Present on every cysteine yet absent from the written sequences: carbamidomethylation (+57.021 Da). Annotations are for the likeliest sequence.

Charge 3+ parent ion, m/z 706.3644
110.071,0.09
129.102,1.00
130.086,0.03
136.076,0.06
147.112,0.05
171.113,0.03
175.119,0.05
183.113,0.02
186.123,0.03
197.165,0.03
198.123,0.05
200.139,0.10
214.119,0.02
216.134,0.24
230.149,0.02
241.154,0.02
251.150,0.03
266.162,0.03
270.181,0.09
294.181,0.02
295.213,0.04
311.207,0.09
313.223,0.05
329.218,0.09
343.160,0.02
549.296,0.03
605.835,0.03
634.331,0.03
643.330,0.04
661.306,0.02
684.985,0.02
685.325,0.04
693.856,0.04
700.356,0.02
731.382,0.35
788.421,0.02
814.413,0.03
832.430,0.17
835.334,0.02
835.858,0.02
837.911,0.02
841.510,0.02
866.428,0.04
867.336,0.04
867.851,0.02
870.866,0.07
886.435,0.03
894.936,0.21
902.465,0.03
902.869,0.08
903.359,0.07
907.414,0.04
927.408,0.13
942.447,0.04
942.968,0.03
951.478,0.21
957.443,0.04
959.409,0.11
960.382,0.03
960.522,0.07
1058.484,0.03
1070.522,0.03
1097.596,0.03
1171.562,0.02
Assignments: y1 175.12, y6 634.33, y7 731.38, y8 832.43, y9 960.52, y10^2+ 549.30, y11^2+ 605.84, y15^2+ 837.91, y16^2+ 866.43, y17^2+ 894.94, y18^2+ 951.48, b2 216.13, b3 329.22, b9 907.41, b12^2+ 643.33, b13^2+ 693.86, y8-H2O 814.41, y18-NH3^2+ 942.97, b2-H2O 198.12, b3-H2O 311.21, precursor-H2O^3+ 700.36, int(LG) 171.11, int(KT) 230.15, int(LH) 251.15, int(HK) 266.16, H immonium 110.07, Y immonium 136.08
Peptide: SKLGGFSDDLHKTPGPAAYR, very high, 99%
Elemental formula: C94H145N27O29
Theoretical neutral mass: 2116.0702 Da
Cleavages seen: 11 of 19
From protein: Ciliary microtubule associated protein 1A (CIMAP1A, Q96PU9)
Protein positions: 167-186
Species: Homo sapiens
Precursor neutral mass: 2116.071 Da

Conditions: organism=Homo sapiens. Sample conditions: material: ejaculated spermatozoa. The digest was prepared with trypsin. Tandem mass spectra were obtained by HCD.